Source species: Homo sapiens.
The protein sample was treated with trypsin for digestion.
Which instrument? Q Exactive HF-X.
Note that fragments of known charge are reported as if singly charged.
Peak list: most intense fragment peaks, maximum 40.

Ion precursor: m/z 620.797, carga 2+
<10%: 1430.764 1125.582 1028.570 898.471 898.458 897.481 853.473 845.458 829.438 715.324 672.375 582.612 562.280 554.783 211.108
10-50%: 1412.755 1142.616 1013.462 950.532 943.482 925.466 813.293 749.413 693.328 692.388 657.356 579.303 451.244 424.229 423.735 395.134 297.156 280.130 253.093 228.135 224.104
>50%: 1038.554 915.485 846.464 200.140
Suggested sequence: NIS[Phospho]PGLQNGEK[Label:2H(4)] (99%)
PTMs: phosphorylation on S3 and a SILAC label on K11
Molecular formula: C48H78[2H]4N15O21P
Share of listed intensity explained: 55%
Taxon: Homo sapiens
Measured neutral mass: 1239.579 Da
Order not fixed by the main ion series: N1-I2, N8-K11
Matched peaks: a2 (200.140); b2-NH3 (211.108); b2 (228.135); b3-H3PO4 (297.156); b3 (395.134); y8²⁺ (423.735); y4 (451.244); y5-NH3 (562.280); y5 (579.303); y6 (692.388); y7 (749.413); y8-NH3 (829.438); y8 (846.464); y9-H3PO4 (915.485); y9 (1013.462); y10-H3PO4 (1028.570)